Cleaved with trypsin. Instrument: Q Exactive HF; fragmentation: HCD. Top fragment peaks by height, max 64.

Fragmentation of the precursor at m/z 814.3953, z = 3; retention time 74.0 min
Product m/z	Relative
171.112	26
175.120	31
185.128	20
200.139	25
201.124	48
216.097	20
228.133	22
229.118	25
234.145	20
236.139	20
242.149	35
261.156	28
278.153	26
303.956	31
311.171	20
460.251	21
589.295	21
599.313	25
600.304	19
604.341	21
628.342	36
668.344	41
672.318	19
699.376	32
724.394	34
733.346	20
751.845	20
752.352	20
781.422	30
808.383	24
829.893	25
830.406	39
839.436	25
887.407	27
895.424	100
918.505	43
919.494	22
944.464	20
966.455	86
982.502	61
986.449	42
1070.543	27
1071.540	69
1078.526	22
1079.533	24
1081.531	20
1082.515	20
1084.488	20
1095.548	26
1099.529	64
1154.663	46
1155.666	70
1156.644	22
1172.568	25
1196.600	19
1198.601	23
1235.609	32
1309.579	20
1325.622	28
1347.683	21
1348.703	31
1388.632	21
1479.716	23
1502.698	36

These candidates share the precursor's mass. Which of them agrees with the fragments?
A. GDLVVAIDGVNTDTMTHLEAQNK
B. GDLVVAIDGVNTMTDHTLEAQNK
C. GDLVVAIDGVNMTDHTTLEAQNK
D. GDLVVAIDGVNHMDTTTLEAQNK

A (GDLVVAIDGVNTDTMTHLEAQNK).

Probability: 90%
Explained peaks: y2 261.156; y4 460.251; y5 589.295; y13++ 751.845; y13++ M+1 752.352; y15++ 829.893; y7 839.436; y16++ 887.407; y9 1071.540; y20++ 1078.526; b21-NH3++ 1082.515; y10 1172.568; y12 1388.632; y13 1502.698